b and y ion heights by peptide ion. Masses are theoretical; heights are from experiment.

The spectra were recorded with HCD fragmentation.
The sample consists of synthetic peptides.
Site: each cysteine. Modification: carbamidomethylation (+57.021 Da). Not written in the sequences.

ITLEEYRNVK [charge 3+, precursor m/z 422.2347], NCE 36
147.113	178	y1
215.139	611	b2
246.181	44	y2
340.198	57	y5^2
360.224	60	y3
404.719	47	y6^2
469.241	142	y7^2
516.325	88	y4
525.783	157	y8^2
576.306	80	y9^2
679.389	454	y5
808.431	565	y6
937.474	999	y7
1050.558	46	y8

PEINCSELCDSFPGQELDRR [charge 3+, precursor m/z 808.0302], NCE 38
166.114	73	y2^2
175.119	535	y1
227.103	999	b2
331.220	410	y2
340.187	102	b3
485.757	250	y8^2
602.807	450	y10^2
796.878	86	y13^2
904.915	162	y15^2
984.931	135	y16^2
1041.952	122	y17^2
1098.494	126	y18^2

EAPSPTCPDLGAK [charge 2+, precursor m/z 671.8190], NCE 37
147.113	131	y1
201.087	119	b2
218.150	74	y2
275.171	207	y3
298.140	23	b3
300.671	6	y6^2
380.687	55	y7^2
385.172	14	b4
388.255	539	y4
431.210	24	y8^2
479.737	724	y9^2
503.282	63	y5
523.253	88	y10^2
571.779	40	y11^2
600.335	999	y6
607.298	6	y12^2
760.366	499	y7
861.413	438	y8
958.466	668	y9
1045.498	228	y10
1142.551	72	y11

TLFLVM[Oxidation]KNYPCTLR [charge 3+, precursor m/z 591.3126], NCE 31
175.119	163	y1
215.139	667	b2
288.203	50	y2
323.671	207	y5^2
362.207	190	b3
389.251	66	y3
475.292	34	b4
526.271	177	y8^2
549.281	132	y4
599.789	266	y9^2
646.334	999	y5
649.323	340	y10^2
705.865	269	y11^2
721.395	57	b6
779.399	575	y12^2
809.397	259	y6
835.941	23	y13^2
849.490	25	b7
923.440	474	y7
963.533	66	b8
1051.535	167	y8
1198.571	37	y9